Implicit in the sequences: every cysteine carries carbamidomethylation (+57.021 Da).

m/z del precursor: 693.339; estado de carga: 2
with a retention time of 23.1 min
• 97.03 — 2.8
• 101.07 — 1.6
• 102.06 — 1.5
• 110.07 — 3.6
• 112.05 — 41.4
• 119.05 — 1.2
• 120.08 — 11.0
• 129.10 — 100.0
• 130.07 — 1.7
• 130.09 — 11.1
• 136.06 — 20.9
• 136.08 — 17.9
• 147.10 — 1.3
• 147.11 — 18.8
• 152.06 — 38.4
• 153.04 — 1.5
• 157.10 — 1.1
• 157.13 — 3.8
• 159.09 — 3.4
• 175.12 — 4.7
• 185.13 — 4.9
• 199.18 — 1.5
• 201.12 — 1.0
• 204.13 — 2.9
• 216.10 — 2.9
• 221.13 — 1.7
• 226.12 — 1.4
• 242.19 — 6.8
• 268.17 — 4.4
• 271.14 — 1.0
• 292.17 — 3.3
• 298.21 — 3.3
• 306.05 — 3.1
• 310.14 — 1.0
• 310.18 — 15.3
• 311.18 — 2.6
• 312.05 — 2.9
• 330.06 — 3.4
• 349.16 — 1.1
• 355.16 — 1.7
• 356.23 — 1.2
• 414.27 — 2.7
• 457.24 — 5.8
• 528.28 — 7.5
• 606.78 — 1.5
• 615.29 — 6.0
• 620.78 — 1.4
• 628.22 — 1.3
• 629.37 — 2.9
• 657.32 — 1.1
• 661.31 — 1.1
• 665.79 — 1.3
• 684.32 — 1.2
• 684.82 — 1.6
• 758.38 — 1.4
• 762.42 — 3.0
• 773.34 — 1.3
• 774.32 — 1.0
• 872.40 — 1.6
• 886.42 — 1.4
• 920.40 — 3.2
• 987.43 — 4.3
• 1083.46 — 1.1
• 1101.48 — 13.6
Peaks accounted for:
102.06  E immonium
120.08  F immonium
129.10  a1
130.09  y1-NH3
136.08  Y immonium
147.11  y1
157.10  b1
216.10  int. NT
268.17  b2-NH3
292.17  y2-H2O
310.18  y2
457.24  y3
528.28  y4
606.78  y10-NH3²⁺
615.29  y10²⁺
657.32  y5
684.82  precursor-NH3²⁺
758.38  y6
872.40  y7
987.43  y8
1083.46  y9-H2O
1101.48  y9
Assignment: [+43.0058]-LKNDNTEAFYK
P(correct): 99%
Formula: C61H92N16O21 | Bonds covered: 10 of 10 | Species: Homo sapiens

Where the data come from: The biological source of the sample is Homo sapiens. Conditions of this sample: material: lung tissue; clinical group: lung squamous cell carcinoma tumor; method: label-free LC-MS/MS, Q Exactive, basic reversed-phase fractionation; fraction: bRPLC fraction 05. Protein digestion was performed with trypsin. Ions fragmented via HCD.